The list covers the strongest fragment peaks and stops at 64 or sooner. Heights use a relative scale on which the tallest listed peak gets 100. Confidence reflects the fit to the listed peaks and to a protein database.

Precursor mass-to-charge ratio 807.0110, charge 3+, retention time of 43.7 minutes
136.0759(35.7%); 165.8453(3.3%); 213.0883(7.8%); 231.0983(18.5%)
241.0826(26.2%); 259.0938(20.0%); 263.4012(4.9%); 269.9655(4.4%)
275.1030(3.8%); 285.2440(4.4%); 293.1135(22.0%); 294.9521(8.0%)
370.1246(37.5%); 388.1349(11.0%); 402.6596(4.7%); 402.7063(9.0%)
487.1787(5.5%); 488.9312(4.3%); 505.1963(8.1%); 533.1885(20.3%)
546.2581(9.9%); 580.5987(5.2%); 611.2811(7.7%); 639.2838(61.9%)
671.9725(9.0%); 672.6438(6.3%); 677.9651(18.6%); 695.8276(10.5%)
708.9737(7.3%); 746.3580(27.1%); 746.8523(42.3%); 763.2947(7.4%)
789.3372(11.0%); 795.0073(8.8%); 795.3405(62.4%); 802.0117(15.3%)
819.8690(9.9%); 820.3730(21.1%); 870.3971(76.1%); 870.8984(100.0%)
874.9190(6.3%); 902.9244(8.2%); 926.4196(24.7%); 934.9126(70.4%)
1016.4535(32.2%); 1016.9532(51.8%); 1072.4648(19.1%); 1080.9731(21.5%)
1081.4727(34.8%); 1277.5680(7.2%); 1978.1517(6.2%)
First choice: EEEYETM(ox)TIGESVHDDLYDK
Confidence: fairly confident, 90%
Alternatives: -
Modifications: oxidation on M7 | Mass error: +2.3 ppm | From protein: Pre-rRNA-processing protein TSR1 homolog (TSR1, Q2NL82) | Location: 442-461 | Species: Homo sapiens | Measured neutral mass: 2418.011 Da
Peaks accounted for:
136.0759(35.7%) (Y immonium); 165.8453(3.3%) (?); 213.0883(7.8%) (?); 231.0983(18.5%) (a2)
241.0826(26.2%) (b2-H2O); 259.0938(20.0%) (b2); 263.4012(4.9%) (?); 269.9655(4.4%) (?)
275.1030(3.8%) (EY-H2O internal); 285.2440(4.4%) (?); 293.1135(22.0%) (EY internal); 294.9521(8.0%) (?)
370.1246(37.5%) (b3-H2O); 388.1349(11.0%) (b3); 402.6596(4.7%) (?); 402.7063(9.0%) (?)
487.1787(5.5%) (?); 488.9312(4.3%) (?); 505.1963(8.1%) (?); 533.1885(20.3%) (b4-H2O)
546.2581(9.9%) (y9^2+); 580.5987(5.2%) (?); 611.2811(7.7%) (?); 639.2838(61.9%) (y11^2+)
671.9725(9.0%) (?); 672.6438(6.3%) (?); 677.9651(18.6%) (y17^3+); 695.8276(10.5%) (y12^2+)
708.9737(7.3%) (?); 746.3580(27.1%) (y13^2+); 746.8523(42.3%) (?); 763.2947(7.4%) (?)
789.3372(11.0%) (?); 795.0073(8.8%) (?); 795.3405(62.4%) (?); 802.0117(15.3%) (?)
819.8690(9.9%) (y14^2+); 820.3730(21.1%) (?); 870.3971(76.1%) (y15^2+); 870.8984(100.0%) (y15^2+ 13C)
874.9190(6.3%) (?); 902.9244(8.2%) (y16-CH4SO^2+); 926.4196(24.7%) (y16-NH3^2+); 934.9126(70.4%) (y16^2+)
1016.4535(32.2%) (y17^2+); 1016.9532(51.8%) (y17^2+ 13C); 1072.4648(19.1%) (y18-NH3^2+); 1080.9731(21.5%) (y18^2+)
1081.4727(34.8%) (y18^2+ 13C); 1277.5680(7.2%) (y11); 1978.1517(6.2%) (?)

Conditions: The biological source of the sample is Homo sapiens. Ion dissociation was performed by HCD.